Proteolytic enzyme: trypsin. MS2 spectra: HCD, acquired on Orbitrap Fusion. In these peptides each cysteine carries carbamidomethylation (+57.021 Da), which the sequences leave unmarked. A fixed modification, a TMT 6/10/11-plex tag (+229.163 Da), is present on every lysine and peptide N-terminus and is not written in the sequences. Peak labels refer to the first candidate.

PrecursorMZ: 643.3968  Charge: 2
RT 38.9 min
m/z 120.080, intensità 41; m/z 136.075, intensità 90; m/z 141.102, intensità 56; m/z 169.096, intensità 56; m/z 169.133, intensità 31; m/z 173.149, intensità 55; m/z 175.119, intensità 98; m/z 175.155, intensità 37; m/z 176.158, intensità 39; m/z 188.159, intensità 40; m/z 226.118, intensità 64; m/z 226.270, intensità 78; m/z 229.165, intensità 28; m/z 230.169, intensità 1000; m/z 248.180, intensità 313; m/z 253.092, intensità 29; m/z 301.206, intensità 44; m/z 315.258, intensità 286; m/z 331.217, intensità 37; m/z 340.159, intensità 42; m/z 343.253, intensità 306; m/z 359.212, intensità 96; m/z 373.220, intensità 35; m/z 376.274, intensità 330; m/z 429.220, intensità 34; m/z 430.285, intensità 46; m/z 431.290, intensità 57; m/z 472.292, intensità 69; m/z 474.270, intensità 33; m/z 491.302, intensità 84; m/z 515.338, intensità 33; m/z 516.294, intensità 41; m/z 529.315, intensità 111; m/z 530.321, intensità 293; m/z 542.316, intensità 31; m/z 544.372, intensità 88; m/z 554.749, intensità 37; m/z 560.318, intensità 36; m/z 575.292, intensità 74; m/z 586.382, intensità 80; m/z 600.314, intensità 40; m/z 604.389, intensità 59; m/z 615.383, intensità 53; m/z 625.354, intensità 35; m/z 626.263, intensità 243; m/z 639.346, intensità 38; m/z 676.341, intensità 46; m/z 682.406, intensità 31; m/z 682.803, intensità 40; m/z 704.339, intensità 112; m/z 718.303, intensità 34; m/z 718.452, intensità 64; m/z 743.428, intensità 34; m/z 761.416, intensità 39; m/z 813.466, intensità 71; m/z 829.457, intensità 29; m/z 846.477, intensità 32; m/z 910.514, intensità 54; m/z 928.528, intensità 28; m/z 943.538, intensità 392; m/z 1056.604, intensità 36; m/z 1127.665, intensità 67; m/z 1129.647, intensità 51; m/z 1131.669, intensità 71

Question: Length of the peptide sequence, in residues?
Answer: Peptide length = 7 residues.

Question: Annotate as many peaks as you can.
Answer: y1 = 376.27 | y2 = 491.30 | y3 = 604.39 | y5 = 846.48 | y6 = 943.54 | b1 = 343.25 | b4 = 682.41 | b6 = 910.51 | y2-NH3 = 474.27 | y5-NH3 = 829.46 | a1 = 315.26 | int PQN = 340.16 | whole tag = 230.17

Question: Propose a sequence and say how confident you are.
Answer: LPQNLDK (confidence 90%)

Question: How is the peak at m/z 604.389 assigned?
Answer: The ion at m/z 604.389 is y3, corresponding to the last 3 residues (LDK), charge 1+.